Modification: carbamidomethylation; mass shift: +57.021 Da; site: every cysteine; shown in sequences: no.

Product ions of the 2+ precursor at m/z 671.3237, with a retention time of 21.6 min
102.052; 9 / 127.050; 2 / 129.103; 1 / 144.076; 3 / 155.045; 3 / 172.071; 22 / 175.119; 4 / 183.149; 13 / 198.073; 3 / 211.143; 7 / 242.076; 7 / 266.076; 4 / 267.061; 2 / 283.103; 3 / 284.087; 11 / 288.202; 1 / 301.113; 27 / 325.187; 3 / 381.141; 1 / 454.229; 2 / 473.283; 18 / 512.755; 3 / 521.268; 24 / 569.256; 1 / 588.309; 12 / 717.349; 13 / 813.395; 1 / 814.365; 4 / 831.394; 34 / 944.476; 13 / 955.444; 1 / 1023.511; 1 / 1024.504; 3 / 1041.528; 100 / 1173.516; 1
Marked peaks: 175.119 is y1 | 288.202 is y2 | 473.283 is y4 | 588.309 is y5 | 717.349 is y6 | 831.394 is y7 | 944.476 is y8 | 1041.528 is y9 | 521.268 is y9²⁺ | 172.071 is b2 | 301.113 is b3 | 814.365 is y7-NH3 | 1023.511 is y9-H2O | 1024.504 is y9-NH3 | 512.755 is y9-NH3²⁺ | 155.045 is b2-NH3 | 283.103 is b3-H2O | 284.087 is b3-NH3 | 381.141 is b4-NH3 | 144.076 is a2 | 183.149 is int(PL-CO) | 211.143 is int(PL) | 325.187 is int(PLN) | 454.229 is int(EPLN) | 569.256 is int(PLNED)
Candidate peptides:
#1 NGEPLNEDGQIR	99%
Mods: none
Chemical formula: C54H88N18O22
Monoisotopic mass: 1340.6321 Da
Error: +0.6 ppm
Explained intensity: 92%
From protein: Ankyrin repeat protein (SMACR_02288, A0A8S8ZLB1)
Residues the ladder does not order: N1-G2, G9-Q10

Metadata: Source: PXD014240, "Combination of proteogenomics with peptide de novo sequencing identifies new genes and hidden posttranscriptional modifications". Sample species: Sordaria macrospora. For digestion, trypsin was used.